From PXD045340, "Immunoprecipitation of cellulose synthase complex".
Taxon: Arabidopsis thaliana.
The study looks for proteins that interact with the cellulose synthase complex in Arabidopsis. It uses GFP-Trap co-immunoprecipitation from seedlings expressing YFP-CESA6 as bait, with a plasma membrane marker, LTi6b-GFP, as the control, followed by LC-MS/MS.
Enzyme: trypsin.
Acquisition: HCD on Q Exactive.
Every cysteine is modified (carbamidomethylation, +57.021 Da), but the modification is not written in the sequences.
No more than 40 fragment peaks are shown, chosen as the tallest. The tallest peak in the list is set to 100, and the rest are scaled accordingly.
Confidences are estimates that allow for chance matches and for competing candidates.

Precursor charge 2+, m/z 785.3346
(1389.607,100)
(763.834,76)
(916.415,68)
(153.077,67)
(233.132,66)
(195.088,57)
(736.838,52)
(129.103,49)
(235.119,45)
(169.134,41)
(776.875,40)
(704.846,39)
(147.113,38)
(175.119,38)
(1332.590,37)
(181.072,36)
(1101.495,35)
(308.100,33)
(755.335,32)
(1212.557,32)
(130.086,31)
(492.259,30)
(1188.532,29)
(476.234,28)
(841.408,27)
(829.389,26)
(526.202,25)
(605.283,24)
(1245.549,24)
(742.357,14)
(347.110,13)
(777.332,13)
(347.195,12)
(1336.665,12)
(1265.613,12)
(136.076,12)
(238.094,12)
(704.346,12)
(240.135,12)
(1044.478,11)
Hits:
1) (carb)-HGSGSGQSSSYGPYR	probable, 90%
PTMs: carbamylation on the N-terminus
Elemental formula: C64H92N22O25
Mass error: -3.7 ppm
Bond coverage: 11 of 14
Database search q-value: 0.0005
Protein match: Hornerin (HRNR, Q86YZ3)
Location: 1014-1028
Measured neutral mass: 1568.655 Da
Explained peaks: 136.076 immonium Y; 153.077 a_1; 175.119 y_1; 181.072 b_1; 238.094 b_2; 492.259 y_4; 526.202 b_6; 742.357 y_6; 829.389 y_7; 916.415 y_8; 1044.478 y_9; 1101.495 y_10; 1188.532 y_11; 1245.549 y_12; 1332.590 y_13; 1389.607 y_14